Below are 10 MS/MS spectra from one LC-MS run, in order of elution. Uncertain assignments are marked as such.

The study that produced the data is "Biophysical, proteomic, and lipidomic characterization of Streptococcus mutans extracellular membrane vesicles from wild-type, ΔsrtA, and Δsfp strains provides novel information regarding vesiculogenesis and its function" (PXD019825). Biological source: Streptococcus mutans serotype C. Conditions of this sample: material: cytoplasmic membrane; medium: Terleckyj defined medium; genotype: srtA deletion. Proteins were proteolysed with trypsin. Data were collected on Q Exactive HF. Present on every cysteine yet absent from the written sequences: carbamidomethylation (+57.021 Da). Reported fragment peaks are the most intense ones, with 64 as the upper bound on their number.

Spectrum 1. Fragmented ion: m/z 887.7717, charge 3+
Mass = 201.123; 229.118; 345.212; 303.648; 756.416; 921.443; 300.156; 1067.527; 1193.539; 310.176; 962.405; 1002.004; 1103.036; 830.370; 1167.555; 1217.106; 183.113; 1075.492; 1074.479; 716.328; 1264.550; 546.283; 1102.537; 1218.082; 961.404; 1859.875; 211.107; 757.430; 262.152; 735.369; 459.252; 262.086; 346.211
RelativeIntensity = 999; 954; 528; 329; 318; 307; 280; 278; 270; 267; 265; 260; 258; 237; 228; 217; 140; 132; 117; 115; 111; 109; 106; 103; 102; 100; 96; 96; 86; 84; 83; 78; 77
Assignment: EVVEAMCEN[Deamidated]TERPVIFPISNPTK, 75%; anything else, 25%
Fragment assignments:
mz,ion
201.123,a(2)
211.107,b(2)-H2O
229.118,b(2)
300.156,VEA internal
310.176,b(3)-H2O
345.212,y(3)
459.252,y(4)
546.283,y(5)
756.416,y(7)
1002.004,y(17)^2
1067.527,y(18)^2
1103.036,y(19)^2
1167.555,y(20)^2
1217.106,y(21)^2

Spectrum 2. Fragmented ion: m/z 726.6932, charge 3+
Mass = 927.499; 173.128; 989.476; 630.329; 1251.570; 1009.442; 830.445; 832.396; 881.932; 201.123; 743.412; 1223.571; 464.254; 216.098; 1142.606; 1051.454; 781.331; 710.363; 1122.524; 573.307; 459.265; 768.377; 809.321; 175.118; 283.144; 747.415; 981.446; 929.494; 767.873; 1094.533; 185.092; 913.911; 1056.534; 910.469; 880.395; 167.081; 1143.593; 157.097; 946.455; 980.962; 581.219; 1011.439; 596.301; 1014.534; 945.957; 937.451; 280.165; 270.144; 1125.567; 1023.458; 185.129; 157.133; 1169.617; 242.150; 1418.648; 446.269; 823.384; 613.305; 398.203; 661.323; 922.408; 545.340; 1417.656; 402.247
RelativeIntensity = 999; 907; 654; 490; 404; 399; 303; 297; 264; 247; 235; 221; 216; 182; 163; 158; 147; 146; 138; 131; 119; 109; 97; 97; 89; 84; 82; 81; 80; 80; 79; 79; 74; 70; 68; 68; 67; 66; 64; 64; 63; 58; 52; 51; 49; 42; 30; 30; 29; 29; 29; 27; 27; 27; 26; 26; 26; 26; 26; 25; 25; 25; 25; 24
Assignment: SISQVEDVELEPSLGNGGLGR with a sodium ion in place of a proton (+21.982 Da) (unlocalised), 90%
Fragment assignments:
mz,ion
157.097,PS-CO internal
167.081,PS-H2O internal
173.128,a(2)
175.118,y(1)
185.092,PS internal
201.123,b(2)
216.098,SQ internal
270.144,b(3)-H2O
398.203,b(4)-H2O
402.247,y(4)
459.265,y(5)
464.254,y(10)^2
573.307,y(6)
613.305,y(7)-NH3
630.329,y(7)
743.412,y(8)
767.873,y(15)^2
768.377,y(15)^2 isotope
781.331,b(7)
823.384,y(16)-H2O^2
830.445,y(9)
832.396,y(16)^2
880.395,b(8)
881.932,y(17)^2
910.469,y(10)-NH3
927.499,y(10)
937.451,y(18)-NH3^2
945.957,y(18)^2
946.455,y(18)^2 isotope
980.962,y(19)-NH3^2
981.446,a(9)
989.476,y(19)^2
1009.442,b(9)
1056.534,y(11)
1094.533,a(10)
1122.524,b(10)
1169.617,y(12)
1223.571,a(11)
1251.570,b(11)

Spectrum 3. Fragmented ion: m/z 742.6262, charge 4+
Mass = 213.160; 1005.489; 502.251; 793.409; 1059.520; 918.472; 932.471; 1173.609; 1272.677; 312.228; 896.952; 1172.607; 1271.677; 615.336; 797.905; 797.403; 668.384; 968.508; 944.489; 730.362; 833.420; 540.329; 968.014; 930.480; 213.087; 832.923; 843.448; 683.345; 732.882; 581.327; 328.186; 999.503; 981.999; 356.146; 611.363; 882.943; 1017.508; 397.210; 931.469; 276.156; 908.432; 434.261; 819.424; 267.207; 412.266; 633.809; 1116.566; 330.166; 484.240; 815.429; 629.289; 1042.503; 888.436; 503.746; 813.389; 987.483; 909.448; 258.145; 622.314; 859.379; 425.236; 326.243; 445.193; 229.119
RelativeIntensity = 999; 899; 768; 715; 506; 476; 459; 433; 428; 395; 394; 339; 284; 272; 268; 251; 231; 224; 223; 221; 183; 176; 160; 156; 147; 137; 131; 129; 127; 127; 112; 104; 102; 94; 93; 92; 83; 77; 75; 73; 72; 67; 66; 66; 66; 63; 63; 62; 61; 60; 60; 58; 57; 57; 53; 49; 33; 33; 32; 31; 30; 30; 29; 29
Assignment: unidentified

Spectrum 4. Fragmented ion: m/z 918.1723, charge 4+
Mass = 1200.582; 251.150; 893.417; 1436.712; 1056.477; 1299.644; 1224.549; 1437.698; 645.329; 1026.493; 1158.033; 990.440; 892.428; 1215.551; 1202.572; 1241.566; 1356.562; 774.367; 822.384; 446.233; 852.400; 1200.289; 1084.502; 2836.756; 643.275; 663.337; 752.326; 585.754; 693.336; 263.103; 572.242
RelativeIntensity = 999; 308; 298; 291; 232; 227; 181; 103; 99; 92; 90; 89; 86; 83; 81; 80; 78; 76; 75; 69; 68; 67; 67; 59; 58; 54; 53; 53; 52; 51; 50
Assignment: unassigned

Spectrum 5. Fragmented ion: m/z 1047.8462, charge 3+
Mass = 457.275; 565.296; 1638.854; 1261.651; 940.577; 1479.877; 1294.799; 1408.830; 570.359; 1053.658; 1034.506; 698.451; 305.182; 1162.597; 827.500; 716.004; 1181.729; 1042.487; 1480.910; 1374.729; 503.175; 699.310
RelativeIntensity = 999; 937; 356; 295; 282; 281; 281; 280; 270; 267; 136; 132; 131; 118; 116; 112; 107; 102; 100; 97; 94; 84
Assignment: GALSMANAGPNTN[Deamidated]GSQFFIVQNQNLPYSAK isolated at M+1, 25%; GALSMANAGPNTNGSQFFIVQNQNLPYSAK isolated at M+2, 20%; GALSMAN[Deamidated]AGPNTNGSQFFIVQNQNLPYSAK isolated at M+1, 5%; anything else, 50%
Fragment assignments under the best match:
mz,ion
305.182,y(3)
565.296,y(5)
699.310,b(8)-NH3
1034.506,y(9)
1162.597,y(10)
1261.651,y(11)
1374.729,y(12)

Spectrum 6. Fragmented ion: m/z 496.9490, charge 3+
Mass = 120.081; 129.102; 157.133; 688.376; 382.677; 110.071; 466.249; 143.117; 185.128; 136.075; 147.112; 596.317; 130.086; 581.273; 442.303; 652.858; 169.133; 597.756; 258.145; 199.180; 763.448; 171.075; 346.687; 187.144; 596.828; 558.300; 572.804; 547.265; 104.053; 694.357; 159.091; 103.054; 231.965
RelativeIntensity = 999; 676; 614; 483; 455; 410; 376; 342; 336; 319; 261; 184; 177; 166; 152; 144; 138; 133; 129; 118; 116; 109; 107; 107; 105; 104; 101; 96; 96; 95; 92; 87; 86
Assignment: LALLEADVALPVVK with a calcium ion in place of two protons (+37.947 Da); the site is not settled, 40%; anything else, 60%
Fragment assignments:
mz,ion
129.102,y(1)-H2O
130.086,y(1)-NH3
147.112,y(1)
157.133,a(2)
185.128,b(2)
442.303,y(4)
596.317,y(11)^2
652.858,y(12)^2
688.376,y(13)^2

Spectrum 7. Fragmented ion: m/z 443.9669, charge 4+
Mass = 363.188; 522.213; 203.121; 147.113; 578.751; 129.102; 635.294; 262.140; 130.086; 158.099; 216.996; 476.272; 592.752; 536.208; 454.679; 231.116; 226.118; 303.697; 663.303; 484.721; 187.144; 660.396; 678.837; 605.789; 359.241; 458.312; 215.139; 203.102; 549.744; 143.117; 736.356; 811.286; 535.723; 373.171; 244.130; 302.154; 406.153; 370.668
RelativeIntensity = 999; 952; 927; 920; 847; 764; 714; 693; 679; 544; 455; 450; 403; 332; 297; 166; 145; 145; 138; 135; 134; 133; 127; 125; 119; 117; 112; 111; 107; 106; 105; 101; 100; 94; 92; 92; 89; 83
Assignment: MVADLENPYLLITDK + a calcium ion in place of two protons (+37.947 Da) (site open), 90%
Fragment assignments:
mz,ion
129.102,y(1)-H2O
130.086,y(1)-NH3
147.113,y(1)
187.144,IT-CO internal
203.121,a(2)
215.139,IT internal
231.116,b(2)
244.130,y(2)-H2O
262.140,y(2)
302.154,b(3)
363.188,y(3)
476.272,y(4)
678.837,y(11)^2
736.356,y(12)^2

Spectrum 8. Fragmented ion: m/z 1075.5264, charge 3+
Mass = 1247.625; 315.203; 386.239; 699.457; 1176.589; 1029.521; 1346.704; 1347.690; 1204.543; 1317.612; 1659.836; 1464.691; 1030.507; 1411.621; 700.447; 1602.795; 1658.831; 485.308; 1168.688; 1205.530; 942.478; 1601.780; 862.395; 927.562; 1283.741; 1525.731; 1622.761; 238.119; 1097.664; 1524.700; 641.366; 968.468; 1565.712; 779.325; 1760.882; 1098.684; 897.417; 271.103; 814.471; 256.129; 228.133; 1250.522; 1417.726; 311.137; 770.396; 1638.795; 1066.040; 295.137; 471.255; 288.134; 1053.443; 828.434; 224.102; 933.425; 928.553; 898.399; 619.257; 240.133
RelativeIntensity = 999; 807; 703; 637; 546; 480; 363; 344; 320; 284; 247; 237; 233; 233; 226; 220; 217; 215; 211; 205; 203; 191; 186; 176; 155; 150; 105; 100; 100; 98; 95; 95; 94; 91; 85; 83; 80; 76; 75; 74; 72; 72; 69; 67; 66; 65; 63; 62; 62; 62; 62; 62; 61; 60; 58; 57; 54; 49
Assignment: AAEKAGLEGFDDIFTGPSAVAFSNEDVVAPAK isolated at M+1, 55%; anything else, 45%
Fragment assignments:
mz,ion
240.133,APA internal
256.129,b(6)-NH3^2
315.203,y(3)
386.239,y(4)
471.255,b(5)
485.308,y(5)
641.366,b(7)
770.396,b(8)
828.434,y(8)
942.478,y(9)
1029.521,y(10)
1176.589,y(11)
1204.543,b(12)
1247.625,y(12)
1317.612,b(13)
1346.704,y(13)
1417.726,y(14)
1464.691,b(14)
1622.761,b(16)
1658.831,y(17)
1659.836,y(17) isotope

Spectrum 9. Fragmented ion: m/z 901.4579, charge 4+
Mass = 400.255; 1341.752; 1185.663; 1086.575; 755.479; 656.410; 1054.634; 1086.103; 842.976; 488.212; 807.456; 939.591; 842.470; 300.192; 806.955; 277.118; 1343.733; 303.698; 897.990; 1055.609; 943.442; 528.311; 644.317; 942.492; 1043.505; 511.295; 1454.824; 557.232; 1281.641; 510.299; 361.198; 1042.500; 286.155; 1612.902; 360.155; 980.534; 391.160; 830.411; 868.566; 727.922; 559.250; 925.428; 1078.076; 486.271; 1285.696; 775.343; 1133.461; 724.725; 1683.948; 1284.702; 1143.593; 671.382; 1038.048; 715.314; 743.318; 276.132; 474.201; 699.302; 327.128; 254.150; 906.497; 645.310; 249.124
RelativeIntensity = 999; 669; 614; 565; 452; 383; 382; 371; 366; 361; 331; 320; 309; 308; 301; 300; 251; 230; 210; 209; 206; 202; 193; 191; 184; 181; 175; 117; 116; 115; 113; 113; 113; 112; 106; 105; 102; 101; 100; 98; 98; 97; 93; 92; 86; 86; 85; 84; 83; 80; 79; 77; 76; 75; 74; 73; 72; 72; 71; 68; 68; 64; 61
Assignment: TVVWNGPMGVFENPDFQ[Deamidated]AGTIGVMDAIVKQPGVK, 80%; TVVWN[Deamidated]GPMGVFENPDFQAGTIGVMDAIVKQPGVK, 15%
Fragment assignments under the best match:
mz,ion
249.124,FE-CO internal
254.150,PGV internal
277.118,FE internal
286.155,VW internal
300.192,b(3)
327.128,NPD internal
360.155,PDF internal
391.160,FEN internal
400.255,y(4)
474.201,NPDF internal
486.271,b(4)
488.212,FENP internal
511.295,y(5)-NH3
528.311,y(5)
656.410,y(6)
671.382,y(13)^2
724.725,y(21)^3
727.922,y(14)^2
755.479,y(7)
806.955,y(16)^2
807.456,y(16)^2 isotope
842.470,y(17)^2
842.976,y(17)^2 isotope
868.566,y(8)
897.990,y(18)-H2O^2
925.428,b(9)-NH3
939.591,y(9)
980.534,y(19)^2
1038.048,y(20)^2
1054.634,y(10)
1078.076,y(21)-NH3^2
1086.575,y(21)^2
1143.593,y(22)^2
1185.663,y(11)
1281.641,y(24)^2
1341.752,y(13)
1454.824,y(14)
1612.902,y(16)
1683.948,y(17)

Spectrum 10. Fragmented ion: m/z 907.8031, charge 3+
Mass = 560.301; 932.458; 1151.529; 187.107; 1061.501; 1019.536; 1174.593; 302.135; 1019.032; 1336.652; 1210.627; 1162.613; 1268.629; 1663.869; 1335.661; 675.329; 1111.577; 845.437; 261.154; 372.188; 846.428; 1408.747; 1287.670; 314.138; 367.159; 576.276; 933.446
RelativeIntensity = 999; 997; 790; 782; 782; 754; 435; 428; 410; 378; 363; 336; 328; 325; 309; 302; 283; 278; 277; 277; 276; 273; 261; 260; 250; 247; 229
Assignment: unknown